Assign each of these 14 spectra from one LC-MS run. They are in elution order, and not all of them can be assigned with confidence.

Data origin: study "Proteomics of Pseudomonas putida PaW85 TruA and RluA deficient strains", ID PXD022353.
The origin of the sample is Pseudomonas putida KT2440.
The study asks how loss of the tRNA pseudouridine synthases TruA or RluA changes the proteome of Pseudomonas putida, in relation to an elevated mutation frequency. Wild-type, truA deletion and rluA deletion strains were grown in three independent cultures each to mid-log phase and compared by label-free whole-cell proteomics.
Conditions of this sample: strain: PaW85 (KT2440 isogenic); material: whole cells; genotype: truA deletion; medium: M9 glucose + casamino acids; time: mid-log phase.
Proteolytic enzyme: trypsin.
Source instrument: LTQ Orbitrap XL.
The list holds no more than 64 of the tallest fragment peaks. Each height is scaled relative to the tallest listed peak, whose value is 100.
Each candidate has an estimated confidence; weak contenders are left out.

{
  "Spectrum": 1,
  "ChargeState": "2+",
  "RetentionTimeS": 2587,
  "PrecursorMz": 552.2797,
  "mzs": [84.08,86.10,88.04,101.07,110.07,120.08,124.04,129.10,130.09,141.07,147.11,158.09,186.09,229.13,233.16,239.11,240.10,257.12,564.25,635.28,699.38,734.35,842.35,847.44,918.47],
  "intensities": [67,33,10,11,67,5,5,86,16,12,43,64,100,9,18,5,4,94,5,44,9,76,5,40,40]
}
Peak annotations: 147.11 -> y1+, 564.25 -> y4+, 635.28 -> y5+, 734.35 -> y6+, 847.44 -> y7+, 918.47 -> y8+, 186.09 -> b2+, 257.12 -> b3+, 129.10 -> y1-H2O+, 130.09 -> y1-NH3+, 239.11 -> b3-H2O+, 240.10 -> b3-NH3+, 158.09 -> a2+, 229.13 -> a3+, 84.08 -> immonium K-NH3, 86.10 -> immonium L/I, 101.07 -> immonium Q
Top hit: NAAIVAC(+57.02)QQ(+0.98)K (prob. 55%); else NAAIVAC(+57.02)Q(+0.98)QK (prob. 45%)
These differ only in where the modification sits.

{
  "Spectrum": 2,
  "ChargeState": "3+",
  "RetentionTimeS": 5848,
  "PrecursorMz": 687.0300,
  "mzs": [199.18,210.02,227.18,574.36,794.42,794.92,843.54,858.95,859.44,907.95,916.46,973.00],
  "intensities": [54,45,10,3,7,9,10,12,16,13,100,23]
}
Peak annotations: 574.36 -> y5+, 843.54 -> y8+, 794.42 -> y15++, 858.95 -> y16++, 916.46 -> y17++, 973.00 -> y18++, 227.18 -> b2+, 907.95 -> y17-NH3++, 199.18 -> a2+, 794.92 -> y15++ isotope
Top hit: LLDEGRAGENC(+57.02)GVLLRGTK selected as M+1 (prob. 90%)
PTMs: carbamidomethylation on C11
Elemental formula: C85H148N28O29S
Calculated mass: 2057.0688 Da
Backbone bonds with an ion: 6 of 18

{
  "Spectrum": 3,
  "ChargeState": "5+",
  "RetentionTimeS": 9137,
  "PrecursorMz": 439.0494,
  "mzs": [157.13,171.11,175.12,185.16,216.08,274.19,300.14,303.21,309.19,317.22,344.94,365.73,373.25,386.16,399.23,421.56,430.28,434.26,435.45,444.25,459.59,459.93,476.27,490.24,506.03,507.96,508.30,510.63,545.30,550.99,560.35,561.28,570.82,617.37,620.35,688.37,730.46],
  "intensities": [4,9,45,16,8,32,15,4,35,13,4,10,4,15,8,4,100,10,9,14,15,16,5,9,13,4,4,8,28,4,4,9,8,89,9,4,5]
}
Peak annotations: 175.12 -> y1+, 303.21 -> y2+, 560.35 -> y5+, 617.37 -> y6+, 309.19 -> y6++, 730.46 -> y7+, 365.73 -> y7++, 434.26 -> y8++, 570.82 -> y10++, 620.35 -> y11++, 459.59 -> y12+++, 171.11 -> b2+, 476.27 -> b9++, 435.45 -> precursor-NH3^5, 459.93 -> y12+++ isotope
Top hit: GLTKETLAHVIC(+57.02)HIGGSLKR selected as M+1 (prob. 99%)
PTMs: carbamidomethylation on C12
Elemental formula: C95H164N30O27S
Calculated mass: 2189.2103 Da
Backbone bonds with an ion: 10 of 19

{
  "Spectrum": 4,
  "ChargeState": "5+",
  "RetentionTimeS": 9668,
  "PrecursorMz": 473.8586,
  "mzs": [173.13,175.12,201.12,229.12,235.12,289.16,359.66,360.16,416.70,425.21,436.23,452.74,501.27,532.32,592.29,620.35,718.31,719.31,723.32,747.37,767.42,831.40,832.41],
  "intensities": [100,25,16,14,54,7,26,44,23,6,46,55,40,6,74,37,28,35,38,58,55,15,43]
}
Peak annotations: 175.12 -> y1+, 289.16 -> y2+, 436.23 -> y3+, 620.35 -> y5+, 767.42 -> y6+, 452.74 -> y7++, 501.27 -> y8++, 532.32 -> internal PLAHI
Top hit: LKPLAHIGPGSEYPHFALFNR selected as M+1 (prob. 90%)
PTMs: none
Elemental formula: C112H166N30O27
Calculated mass: 2363.2539 Da
Backbone bonds with an ion: 7 of 20

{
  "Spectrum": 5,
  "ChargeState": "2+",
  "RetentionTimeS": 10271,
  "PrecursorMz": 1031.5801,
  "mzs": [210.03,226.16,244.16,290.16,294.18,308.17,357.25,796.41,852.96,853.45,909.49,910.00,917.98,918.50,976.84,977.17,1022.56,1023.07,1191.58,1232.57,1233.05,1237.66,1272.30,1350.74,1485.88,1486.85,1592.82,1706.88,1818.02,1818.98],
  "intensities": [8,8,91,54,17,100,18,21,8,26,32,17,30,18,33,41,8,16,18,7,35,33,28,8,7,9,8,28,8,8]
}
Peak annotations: 244.16 -> y2+, 357.25 -> y3+, 1237.66 -> y10+, 1350.74 -> y11+, 1592.82 -> y13+, 1706.88 -> y14+, 917.98 -> y15++, 796.41 -> b13++, 852.96 -> b14++, 1818.02 -> b15+, 909.49 -> b15++, 226.16 -> y2-H2O+, 1022.56 -> precursor-NH3++, 1023.07 -> precursor-NH3++ isotope
Top hit: IIKNNQIVDETWHLLPK selected as M+1 (prob. 85%); else IIKNNQLVDETWHLLPK selected as M+1 (prob. 15%)
The I/L forms fit the peaks equally well.
PTMs: none
Elemental formula: C95H153N25O26
Calculated mass: 2060.1419 Da
Backbone bonds with an ion: 8 of 16

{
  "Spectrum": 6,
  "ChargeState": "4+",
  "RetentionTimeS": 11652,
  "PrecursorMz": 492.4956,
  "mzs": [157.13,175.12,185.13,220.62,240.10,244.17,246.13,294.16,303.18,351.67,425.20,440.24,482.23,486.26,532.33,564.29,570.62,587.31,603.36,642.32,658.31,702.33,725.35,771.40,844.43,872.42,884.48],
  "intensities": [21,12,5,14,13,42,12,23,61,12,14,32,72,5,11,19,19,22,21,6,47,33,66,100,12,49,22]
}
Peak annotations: 175.12 -> y1+, 303.18 -> y3+, 440.24 -> y4+, 220.62 -> y4++, 587.31 -> y5+, 294.16 -> y5++, 702.33 -> y6+, 351.67 -> y6++, 425.20 -> y7++, 482.23 -> y9++, 240.10 -> b2-H2O+, 725.35 -> b6-H2O+, 872.42 -> b7-H2O+
Top hit: EQTLRDFLGGFDFHGAR selected as M+1 (prob. 90%)
PTMs: none
Elemental formula: C88H128N26O26
Calculated mass: 1964.9493 Da
Backbone bonds with an ion: 7 of 16

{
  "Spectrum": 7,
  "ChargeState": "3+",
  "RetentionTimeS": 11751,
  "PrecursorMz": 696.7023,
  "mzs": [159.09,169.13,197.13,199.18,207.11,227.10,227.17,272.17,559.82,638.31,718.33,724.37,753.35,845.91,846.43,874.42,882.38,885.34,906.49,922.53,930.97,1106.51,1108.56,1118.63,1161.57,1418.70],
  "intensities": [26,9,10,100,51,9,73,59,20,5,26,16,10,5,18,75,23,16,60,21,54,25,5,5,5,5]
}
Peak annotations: 272.17 -> y2+, 718.33 -> y5+, 846.43 -> y6+, 1161.57 -> y9+, 1418.70 -> y12+, 845.91 -> y15++, 874.42 -> y16++, 930.97 -> y17++, 227.17 -> b2+, 199.18 -> a2+, 227.10 -> internal EP, 159.09 -> immonium W
Top hit: ILLGGNTSGLDSLKWMEPR selected as M+1 (prob. 90%)
PTMs: none
Elemental formula: C92H151N25O28S
Calculated mass: 2086.0881 Da
Backbone bonds with an ion: 8 of 18

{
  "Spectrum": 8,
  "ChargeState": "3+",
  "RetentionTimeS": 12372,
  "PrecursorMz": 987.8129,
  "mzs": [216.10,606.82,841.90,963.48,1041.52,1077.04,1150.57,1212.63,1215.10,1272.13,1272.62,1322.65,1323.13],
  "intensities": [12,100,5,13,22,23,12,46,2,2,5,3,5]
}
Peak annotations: 1212.63 -> y9+, 606.82 -> y9++, 963.48 -> y16++, 1041.52 -> y18++, 1077.04 -> y19++, 1150.57 -> y20++, 1322.65 -> y23++, 216.10 -> b2+
Top hit: NTTTDQFAGVAADEVIDPRPWC(+57.02)EIVR selected as M+1 (prob. 35%); else NTTTDQFAGVAADEIVDPRPWC(+57.02)EIVR selected as M+1 (prob. 25%); else NTTTDQFAGVAADELVDPRPWC(+57.02)EIVR selected as M+1 (prob. 25%)

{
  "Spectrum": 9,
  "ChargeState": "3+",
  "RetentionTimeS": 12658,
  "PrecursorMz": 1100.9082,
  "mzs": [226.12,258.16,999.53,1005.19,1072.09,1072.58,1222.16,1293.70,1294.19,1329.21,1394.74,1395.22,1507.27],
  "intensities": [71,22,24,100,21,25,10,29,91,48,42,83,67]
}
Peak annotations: 1072.09 -> y20++, 1293.70 -> y25++, 1329.21 -> y26++, 1394.74 -> y27++, 1507.27 -> y29++, 1005.19 -> y29+++, 1072.58 -> y10-NH3+, 258.16 -> a2+, 226.12 -> internal PQ, 1294.19 -> y25++ isotope
Top hit: WVPQMAGSAEVFAGIQQRPGVTYAALAPNLR selected as M+2 (prob. 55%)

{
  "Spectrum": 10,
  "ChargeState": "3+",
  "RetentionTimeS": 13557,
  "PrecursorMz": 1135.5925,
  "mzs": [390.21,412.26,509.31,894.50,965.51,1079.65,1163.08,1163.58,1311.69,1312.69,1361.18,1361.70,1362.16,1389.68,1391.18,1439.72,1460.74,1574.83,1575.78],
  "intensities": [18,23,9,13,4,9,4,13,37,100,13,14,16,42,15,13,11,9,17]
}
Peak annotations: 894.50 -> y8+, 1079.65 -> y10+, 1163.08 -> y22++, 1361.18 -> y26++, 1389.68 -> y27++, 509.31 -> b6-H2O+, 1163.58 -> y22++ isotope
Top hit: AGTIALVGPLADAPIDMMGSWAADGKPVHSVTVR selected as M+1 (prob. 60%)

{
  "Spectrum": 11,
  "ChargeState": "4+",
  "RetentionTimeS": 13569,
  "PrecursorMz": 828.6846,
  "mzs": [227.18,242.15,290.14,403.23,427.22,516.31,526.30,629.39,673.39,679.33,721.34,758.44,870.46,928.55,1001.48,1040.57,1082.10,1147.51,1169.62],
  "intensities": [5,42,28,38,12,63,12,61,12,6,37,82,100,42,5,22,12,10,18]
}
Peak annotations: 290.14 -> y2+, 403.23 -> y3+, 516.31 -> y4+, 629.39 -> y5+, 758.44 -> y6+, 928.55 -> y8+, 1082.10 -> y20++, 242.15 -> b3+, 427.22 -> b6+, 526.30 -> b7+, 1147.51 -> b12+, 227.18 -> internal LI
Top hit: AAVAGGVTSLC(+57.02)C(+57.02)PPQTKPVLDTSAVAELILDR selected as M+2 (prob. 90%)
PTMs: carbamidomethylation on C11 and carbamidomethylation on C12
Elemental formula: C142H241N39O47S2
Calculated mass: 3308.7108 Da
Backbone bonds with an ion: 10 of 31

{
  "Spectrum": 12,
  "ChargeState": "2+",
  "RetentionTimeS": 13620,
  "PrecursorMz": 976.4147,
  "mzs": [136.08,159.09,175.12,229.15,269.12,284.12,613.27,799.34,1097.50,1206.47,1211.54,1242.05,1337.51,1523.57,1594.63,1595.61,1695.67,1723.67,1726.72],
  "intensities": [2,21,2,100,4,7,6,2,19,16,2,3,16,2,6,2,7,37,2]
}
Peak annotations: 229.15 -> y2+, 613.27 -> b5+, 799.34 -> b7+, 1206.47 -> b10+, 1337.51 -> b11+, 1594.63 -> b13+, 1723.67 -> b14+, 1695.67 -> a14+, 136.08 -> immonium Y, 159.09 -> immonium W
Top hit: C(+39.99)RVVDADEYDMWAEPI (prob. 35%)

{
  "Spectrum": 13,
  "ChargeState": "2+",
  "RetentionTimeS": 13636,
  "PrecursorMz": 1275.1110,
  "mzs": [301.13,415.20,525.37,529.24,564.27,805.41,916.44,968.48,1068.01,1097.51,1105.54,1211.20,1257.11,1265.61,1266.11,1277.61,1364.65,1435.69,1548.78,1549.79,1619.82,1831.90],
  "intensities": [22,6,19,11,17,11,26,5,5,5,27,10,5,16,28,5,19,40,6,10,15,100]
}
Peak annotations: 564.27 -> y5+, 805.41 -> y7+, 968.48 -> y8+, 1105.54 -> y9+, 1277.61 -> y11+, 1364.65 -> y12+, 1435.69 -> y13+, 1548.78 -> y14+, 1619.82 -> y15+, 1831.90 -> y17+, 916.44 -> y17++, 415.20 -> b3+, 529.24 -> b4+, 1265.61 -> precursor-H2O++, 1266.11 -> precursor-NH3++, 301.13 -> internal WN, 1549.79 -> y14+ isotope
Top hit: DIWNSTPDALASTAHYLQSSGWK selected as M+1 (prob. 99%)
PTMs: none
Elemental formula: C114H166N30O37
Calculated mass: 2547.2030 Da
Backbone bonds with an ion: 12 of 22

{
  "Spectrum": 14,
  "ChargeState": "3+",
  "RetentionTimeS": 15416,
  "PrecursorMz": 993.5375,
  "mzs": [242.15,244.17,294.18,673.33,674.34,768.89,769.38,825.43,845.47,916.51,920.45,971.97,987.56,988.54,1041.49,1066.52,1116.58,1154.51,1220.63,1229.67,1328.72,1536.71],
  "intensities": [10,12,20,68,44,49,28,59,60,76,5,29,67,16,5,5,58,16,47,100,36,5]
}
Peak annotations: 845.47 -> y7+, 916.51 -> y8+, 987.56 -> y9+, 1116.58 -> y10+, 1229.67 -> y11+, 1328.72 -> y12+, 674.34 -> b6+, 1066.52 -> b9+, 768.89 -> b14++, 825.43 -> b15++, 920.45 -> b8-H2O+, 242.15 -> internal QL
Top hit: IRTSTDYTQLSAAQLVIEAATENLQLK selected as M+1 (prob. 85%)
PTMs: none
Elemental formula: C129H217N35O45
Calculated mass: 2976.5768 Da
Backbone bonds with an ion: 9 of 26